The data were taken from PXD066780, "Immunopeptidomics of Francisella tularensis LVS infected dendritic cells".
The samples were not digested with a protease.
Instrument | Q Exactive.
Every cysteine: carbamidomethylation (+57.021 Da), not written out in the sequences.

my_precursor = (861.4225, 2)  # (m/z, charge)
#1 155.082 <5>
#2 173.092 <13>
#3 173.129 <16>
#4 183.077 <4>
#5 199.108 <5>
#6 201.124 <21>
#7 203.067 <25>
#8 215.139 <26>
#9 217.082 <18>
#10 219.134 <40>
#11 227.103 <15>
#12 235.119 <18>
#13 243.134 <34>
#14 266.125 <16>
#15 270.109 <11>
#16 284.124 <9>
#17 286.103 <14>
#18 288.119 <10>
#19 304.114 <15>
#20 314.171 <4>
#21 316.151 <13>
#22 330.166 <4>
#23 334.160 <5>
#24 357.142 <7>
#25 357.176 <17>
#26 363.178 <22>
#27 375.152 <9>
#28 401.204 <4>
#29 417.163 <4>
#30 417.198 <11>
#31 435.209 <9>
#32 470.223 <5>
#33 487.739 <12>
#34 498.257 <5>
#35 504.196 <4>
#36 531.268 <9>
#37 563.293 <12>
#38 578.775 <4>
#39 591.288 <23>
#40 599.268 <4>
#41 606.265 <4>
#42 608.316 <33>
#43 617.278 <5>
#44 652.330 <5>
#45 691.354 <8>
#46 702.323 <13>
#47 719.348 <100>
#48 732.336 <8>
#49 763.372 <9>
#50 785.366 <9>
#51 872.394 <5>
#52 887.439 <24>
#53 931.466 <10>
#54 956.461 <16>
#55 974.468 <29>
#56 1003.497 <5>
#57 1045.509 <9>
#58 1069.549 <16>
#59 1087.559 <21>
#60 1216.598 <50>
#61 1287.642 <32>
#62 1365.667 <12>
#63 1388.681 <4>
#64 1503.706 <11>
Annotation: 219.13 = y(2), 334.16 = y(3), 435.21 = y(4), 1003.50 = y(10), 1365.67 = y(13), 243.13 = b(2), 357.18 = b(3), 591.29 = b(5), 719.35 = b(6), 887.44 = b(8), 974.47 = b(9), 487.74 = b(9)(2+), 1087.56 = b(10), 1216.60 = b(11), 1287.64 = b(12), 1388.68 = b(13), 1503.71 = b(14), 201.12 = y(2)-18, 316.15 = y(3)-18, 417.20 = y(4)-18, 617.28 = y(6)-18, 702.32 = b(6)-17, 956.46 = b(9)-18, 1069.55 = b(10)-18, 215.14 = a(2), 563.29 = a(5), 691.35 = a(6), 155.08 = int. AT-18, 173.09 = int. AT, 203.07 = int. DS, 217.08 = int. TD, 235.12 = int. PH, 266.13 = int. HQ, 270.11 = int. ATD-18, 286.10 = int. TDS-18, 288.12 = int. ATD, 304.11 = int. TDS, 314.17 = int. LEA, 330.17 = int. SLE, 363.18 = int. PHQ, 375.15 = int. ATDS, 401.20 = int. ASLE, 417.16 = int. EATD, 498.26 = int. PASLE, 531.27 = int. PHQPA
Putative IDs:
* LENPHQPASLEATDSL 0.99
Formula: C73H116N20O28; Intensity explained: 82%; Backbone bonds with an ion: 11 of 15; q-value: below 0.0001; From protein: Transient receptor potential cation channel subfamily V member 2 (Trpv2, Q9WTR1); Observed mass: 1720.830 Da